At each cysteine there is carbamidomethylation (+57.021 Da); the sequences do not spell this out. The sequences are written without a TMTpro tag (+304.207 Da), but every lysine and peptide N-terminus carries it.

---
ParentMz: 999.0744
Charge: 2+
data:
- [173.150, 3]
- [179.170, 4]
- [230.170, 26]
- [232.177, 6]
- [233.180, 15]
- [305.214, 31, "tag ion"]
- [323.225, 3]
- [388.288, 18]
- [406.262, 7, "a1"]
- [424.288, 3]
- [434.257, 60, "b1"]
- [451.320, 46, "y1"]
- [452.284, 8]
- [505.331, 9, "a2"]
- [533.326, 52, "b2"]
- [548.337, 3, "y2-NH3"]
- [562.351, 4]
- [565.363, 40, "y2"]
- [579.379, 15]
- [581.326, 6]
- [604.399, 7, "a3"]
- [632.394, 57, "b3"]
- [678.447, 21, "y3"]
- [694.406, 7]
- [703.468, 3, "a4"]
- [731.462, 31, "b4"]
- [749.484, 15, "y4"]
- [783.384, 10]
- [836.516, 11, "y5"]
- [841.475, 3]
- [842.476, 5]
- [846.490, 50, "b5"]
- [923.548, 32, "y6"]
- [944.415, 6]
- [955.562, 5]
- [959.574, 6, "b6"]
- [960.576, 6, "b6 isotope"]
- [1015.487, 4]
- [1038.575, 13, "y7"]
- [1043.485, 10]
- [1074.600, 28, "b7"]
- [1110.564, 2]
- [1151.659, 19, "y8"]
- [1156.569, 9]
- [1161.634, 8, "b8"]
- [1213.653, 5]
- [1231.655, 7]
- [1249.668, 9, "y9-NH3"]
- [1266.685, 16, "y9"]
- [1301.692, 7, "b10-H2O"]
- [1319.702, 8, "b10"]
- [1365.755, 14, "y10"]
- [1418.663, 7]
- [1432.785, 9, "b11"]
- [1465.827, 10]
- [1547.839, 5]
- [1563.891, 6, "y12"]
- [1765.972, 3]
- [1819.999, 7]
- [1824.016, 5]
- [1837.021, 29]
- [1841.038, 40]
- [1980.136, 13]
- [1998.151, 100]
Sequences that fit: {"EVVVDLDSSALNK": "99%"}
Molecular formula: C75[13C]14H151N17[15N]4O29
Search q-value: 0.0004
Stretches of unproven order: none

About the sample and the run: organism=Python bivittatus. Digestion protease: trypsin. Acquired on Q Exactive HF-X. Processing: isotope clusters collapsed and converted to charge 1; other peaks left as measured.